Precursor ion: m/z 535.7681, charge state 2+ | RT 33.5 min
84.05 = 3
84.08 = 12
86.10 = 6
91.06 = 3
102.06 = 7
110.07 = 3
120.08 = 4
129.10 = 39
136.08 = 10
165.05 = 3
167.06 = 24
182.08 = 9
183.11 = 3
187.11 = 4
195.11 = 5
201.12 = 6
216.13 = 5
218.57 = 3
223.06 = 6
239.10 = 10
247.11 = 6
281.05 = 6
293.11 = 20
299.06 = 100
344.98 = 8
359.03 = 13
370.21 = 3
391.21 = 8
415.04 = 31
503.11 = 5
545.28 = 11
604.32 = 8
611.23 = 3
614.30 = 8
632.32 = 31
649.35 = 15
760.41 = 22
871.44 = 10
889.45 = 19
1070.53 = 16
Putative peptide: RSFPGSKEY 99%
Modified residues: none; Chemical formula: C48H71N13O15; Calculated monoisotopic mass: 1069.5193 Da; Share of listed intensity explained: 40%; Bond coverage: 5 of 8; Protein: Protocadherin Fat 1 (FAT1, Q14517); Protein's organism: Homo sapiens; Observed mass: 1069.522 Da; Stretches of unproven order: R1-F3, P4-G5
Annotation:
m/z 84.05: immonium E-H2O
m/z 84.08: immonium K-NH3
m/z 102.06: immonium E
m/z 120.08: immonium F
m/z 136.08: immonium Y
m/z 182.08: y1
m/z 293.11: y2-H2O
m/z 370.21: int. PGSK
m/z 391.21: b3
m/z 545.28: b5
m/z 604.32: a6
m/z 614.30: b6-H2O
m/z 632.32: b6
m/z 760.41: b7
m/z 871.44: b8-H2O
m/z 889.45: b8
m/z 1070.53: precursor

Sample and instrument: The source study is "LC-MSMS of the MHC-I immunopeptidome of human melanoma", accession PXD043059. Sample species: Homo sapiens. Experimental condition: extract: MHC class I immunoprecipitated peptides. The analysis was done without digesting the sample with a protease. Data were collected on orbitrap.